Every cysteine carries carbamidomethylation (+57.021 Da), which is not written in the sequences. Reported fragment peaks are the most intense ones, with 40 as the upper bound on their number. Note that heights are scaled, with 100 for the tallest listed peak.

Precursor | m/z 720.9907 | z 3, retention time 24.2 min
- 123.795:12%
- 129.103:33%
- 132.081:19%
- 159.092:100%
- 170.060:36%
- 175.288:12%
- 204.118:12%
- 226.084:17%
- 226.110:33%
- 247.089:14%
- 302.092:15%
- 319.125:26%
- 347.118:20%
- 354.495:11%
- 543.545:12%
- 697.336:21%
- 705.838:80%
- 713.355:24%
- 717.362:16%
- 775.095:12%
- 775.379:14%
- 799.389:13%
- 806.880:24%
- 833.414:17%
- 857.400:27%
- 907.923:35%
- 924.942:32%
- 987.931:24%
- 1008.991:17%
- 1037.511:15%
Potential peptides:
1) WCTTSDPEQEKCHNLQK, probability 0.90
Modifications: only the fixed ones
Share of listed intensity explained: 54%
Bonds covered: 6 of 16
Observed mass: 2159.950 Da
Order not shown by the fragments: S5-D6, P7-K11, C12-K17
Peak identities: y1-H2O = 129.103, immonium W = 159.092, a2 = 319.125, b2 = 347.118, y11-NH3++ = 697.336, y11++ = 705.838, y6 = 799.389, y13++ = 806.880, y14++ = 857.400, y15++ = 907.923, y16++ = 987.931

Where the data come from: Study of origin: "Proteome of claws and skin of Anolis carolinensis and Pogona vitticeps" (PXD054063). Species listed for the study: Anolis carolinensis and Pogona vitticeps. Recorded for this sample: material: back skin. Protease used: trypsin. Data were collected with HCD fragmentation on Orbitrap Exploris 480.